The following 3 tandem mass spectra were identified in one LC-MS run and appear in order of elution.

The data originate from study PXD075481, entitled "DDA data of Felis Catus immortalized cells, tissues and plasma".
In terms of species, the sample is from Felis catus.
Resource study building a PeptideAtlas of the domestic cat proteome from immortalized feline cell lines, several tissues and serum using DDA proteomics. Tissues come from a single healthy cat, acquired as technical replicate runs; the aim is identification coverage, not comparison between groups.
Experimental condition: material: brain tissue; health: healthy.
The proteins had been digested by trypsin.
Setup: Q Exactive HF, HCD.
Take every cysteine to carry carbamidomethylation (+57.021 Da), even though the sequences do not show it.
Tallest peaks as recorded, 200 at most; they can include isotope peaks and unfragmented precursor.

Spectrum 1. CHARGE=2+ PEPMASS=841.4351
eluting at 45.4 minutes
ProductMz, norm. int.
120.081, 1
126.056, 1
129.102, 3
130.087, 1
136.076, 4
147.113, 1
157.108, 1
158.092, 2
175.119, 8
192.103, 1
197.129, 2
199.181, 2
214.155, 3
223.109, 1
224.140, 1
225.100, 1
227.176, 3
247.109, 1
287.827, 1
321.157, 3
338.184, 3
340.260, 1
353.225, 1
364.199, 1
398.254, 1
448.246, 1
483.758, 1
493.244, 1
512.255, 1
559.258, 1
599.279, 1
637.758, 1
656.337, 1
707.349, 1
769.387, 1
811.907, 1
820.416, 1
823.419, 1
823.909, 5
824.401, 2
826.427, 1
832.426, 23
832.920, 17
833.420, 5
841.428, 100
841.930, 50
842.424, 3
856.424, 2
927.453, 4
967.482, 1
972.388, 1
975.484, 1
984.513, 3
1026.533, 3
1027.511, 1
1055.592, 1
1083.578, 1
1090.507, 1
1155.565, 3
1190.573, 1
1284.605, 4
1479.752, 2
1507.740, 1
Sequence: QIREEVASAVSSSYR
How sure: secure
Modified residues: none | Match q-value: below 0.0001 | Species: Felis catus
Assigned peaks: 136.076 (immonium Y), 157.108 (y1-H2O+), 158.092 (y1-NH3+), 175.119 (y1+), 214.155 (a2+), 224.140 (b2-H2O+), 321.157 (y2-NH3+), 338.184 (y2+), 398.254 (b3+), 483.758 (b9-H2O++), 512.255 (y4+), 599.279 (y5+), 656.337 (b5+), 769.387 (y7+), 832.426 (parent-H2O++), 832.920 (parent-H2O++ isotope), 833.420 (parent-H2O++ 2nd isotope), 841.428 (parent++), 841.930 (parent++ isotope), 856.424 (y8+), 927.453 (y9+), 967.482 (b9-NH3+), 984.513 (b9+), 1026.533 (y10+), 1055.592 (a10+), 1083.578 (b10+), 1155.565 (y11+), 1284.605 (y12+), 1479.752 (a14+), 1507.740 (b14+)

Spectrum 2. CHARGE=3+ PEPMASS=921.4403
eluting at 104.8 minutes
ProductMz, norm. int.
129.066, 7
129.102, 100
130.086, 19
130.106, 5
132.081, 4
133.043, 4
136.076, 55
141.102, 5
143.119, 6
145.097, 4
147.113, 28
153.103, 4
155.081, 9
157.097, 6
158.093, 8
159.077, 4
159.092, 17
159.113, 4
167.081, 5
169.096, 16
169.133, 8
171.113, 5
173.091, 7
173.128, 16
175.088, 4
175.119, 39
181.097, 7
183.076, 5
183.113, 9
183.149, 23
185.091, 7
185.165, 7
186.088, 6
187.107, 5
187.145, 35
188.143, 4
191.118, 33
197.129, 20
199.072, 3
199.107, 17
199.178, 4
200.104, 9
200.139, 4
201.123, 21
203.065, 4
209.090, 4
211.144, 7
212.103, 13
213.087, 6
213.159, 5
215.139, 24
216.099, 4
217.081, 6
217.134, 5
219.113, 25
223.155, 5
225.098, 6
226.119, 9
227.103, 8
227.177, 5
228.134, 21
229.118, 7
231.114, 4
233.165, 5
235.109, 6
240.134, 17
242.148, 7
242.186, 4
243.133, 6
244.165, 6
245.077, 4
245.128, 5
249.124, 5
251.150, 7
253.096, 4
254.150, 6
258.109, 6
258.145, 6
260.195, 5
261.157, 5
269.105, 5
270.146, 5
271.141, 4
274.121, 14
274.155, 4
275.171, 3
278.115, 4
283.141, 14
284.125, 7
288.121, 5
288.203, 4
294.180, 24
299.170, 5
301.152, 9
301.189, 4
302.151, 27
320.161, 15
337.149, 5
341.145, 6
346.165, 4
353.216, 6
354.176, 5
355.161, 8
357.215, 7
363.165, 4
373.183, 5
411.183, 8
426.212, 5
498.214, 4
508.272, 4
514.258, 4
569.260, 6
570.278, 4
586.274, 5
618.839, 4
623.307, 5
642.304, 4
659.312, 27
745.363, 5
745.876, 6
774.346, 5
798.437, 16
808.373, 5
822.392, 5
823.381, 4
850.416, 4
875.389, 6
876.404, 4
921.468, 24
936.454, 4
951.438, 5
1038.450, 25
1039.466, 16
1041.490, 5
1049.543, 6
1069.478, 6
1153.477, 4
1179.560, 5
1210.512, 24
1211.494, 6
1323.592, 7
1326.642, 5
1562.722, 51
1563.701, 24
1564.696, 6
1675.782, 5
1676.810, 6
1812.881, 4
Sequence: AFTAQASAAMHLPAAIGDYTDFYSSR
How sure: probable
Modified residues: none | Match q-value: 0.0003 | Species: Felis catus
Assigned peaks: 136.076 (immonium Y), 158.093 (y1-NH3+), 175.119 (y1+), 191.118 (a2+), 219.113 (b2+), 240.134 (int. PAA), 242.148 (int. AIG), 245.128 (y2-NH3+), 271.141 (int. AQA), 274.121 (int. AAM), 283.141 (int. TAQ-H2O), 301.152 (int. TAQ), 302.151 (b3-H2O+), 320.161 (b3+), 353.216 (int. LPAA), 373.183 (b4-H2O+), 411.183 (int. AAMH), 659.312 (y5+), 774.346 (y6+), 875.389 (y7+), 1038.450 (y8+), 1069.478 (b11-H2O+), 1153.477 (y9+), 1210.512 (y10+), 1323.592 (y11+), 1562.722 (y14+), 1675.782 (y15+), 1812.881 (y16+)

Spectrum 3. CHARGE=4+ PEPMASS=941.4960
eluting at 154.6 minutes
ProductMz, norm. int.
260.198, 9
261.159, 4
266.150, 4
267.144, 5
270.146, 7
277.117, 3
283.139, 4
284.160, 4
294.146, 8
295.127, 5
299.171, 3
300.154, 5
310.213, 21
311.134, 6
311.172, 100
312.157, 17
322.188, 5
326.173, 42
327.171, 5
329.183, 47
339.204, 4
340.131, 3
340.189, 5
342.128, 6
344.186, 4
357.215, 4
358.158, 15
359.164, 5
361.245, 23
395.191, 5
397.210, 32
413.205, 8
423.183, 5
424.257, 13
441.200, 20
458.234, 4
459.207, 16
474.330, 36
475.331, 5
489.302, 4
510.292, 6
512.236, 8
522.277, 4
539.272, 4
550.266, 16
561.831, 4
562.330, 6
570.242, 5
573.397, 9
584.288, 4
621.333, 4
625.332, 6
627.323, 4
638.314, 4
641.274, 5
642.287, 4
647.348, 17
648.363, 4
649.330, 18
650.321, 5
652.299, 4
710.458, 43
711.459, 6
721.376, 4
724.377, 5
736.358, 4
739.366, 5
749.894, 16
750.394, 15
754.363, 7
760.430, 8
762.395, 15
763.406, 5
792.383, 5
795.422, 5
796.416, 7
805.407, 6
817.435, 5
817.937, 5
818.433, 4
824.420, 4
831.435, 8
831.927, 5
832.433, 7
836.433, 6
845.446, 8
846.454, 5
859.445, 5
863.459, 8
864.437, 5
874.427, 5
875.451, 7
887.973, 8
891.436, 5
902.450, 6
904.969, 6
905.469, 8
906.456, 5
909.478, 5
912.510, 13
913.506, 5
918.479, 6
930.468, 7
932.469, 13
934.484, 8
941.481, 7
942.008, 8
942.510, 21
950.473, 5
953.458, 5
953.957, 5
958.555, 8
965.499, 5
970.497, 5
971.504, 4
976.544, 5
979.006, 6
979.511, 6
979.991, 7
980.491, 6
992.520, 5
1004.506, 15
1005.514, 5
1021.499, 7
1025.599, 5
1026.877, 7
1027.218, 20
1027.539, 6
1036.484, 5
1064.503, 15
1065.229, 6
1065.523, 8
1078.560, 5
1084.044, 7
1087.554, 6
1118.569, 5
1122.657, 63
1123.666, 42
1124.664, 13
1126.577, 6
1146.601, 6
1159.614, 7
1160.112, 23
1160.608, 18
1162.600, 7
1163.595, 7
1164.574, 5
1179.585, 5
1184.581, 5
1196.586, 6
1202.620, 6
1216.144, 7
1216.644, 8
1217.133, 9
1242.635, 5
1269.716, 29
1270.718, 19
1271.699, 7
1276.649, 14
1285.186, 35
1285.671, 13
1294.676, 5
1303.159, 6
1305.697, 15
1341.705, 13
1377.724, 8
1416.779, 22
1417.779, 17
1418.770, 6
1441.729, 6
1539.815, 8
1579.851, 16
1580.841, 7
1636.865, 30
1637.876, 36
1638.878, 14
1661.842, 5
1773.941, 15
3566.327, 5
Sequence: NLTIEDPVEALHLGTLMAAHGYFFPISDHVLTLK
How sure: probable
Modified residues: none | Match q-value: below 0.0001 | Species: Felis catus
Assigned peaks: 260.198 (y2+), 300.154 (int. VEA), 311.172 (b3-H2O+), 312.157 (b3-NH3+), 322.188 (int. ALH), 326.173 (int. PVE), 329.183 (b3+), 342.128 (int. EDP), 361.245 (y3+), 397.210 (int. PVEA), 413.205 (int. PISD), 424.257 (b4-H2O+), 441.200 (int. EDPV), 459.207 (int. TIED), 474.330 (y4+), 475.331 (y4+ isotope), 510.292 (int. PVEAL), 550.266 (int. PISDH), 561.831 (y10++), 562.330 (y10++ isotope), 573.397 (y5+), 647.348 (int. PVEALH), 649.330 (int. PISDHV), 710.458 (y6+), 711.459 (y6+ isotope), 864.437 (b8-H2O+), 912.510 (y8+), 913.506 (y8+ isotope), 1025.599 (y9+), 1065.523 (b10-NH3+), 1084.044 (b21-NH3++), 1122.657 (y10+), 1123.666 (y10+ isotope), 1124.664 (y10+ 2nd isotope), 1159.614 (y21++), 1216.144 (y22++), 1216.644 (y22++ isotope), 1269.716 (y11+), 1270.718 (y11+ isotope), 1416.779 (y12+), 1417.779 (y12+ isotope), 1418.770 (y12+ 2nd isotope), 1579.851 (y13+), 1580.841 (y13+ isotope), 1636.865 (y14+), 1637.876 (y14+ isotope), 1638.878 (y14+ 2nd isotope), 1773.941 (y15+)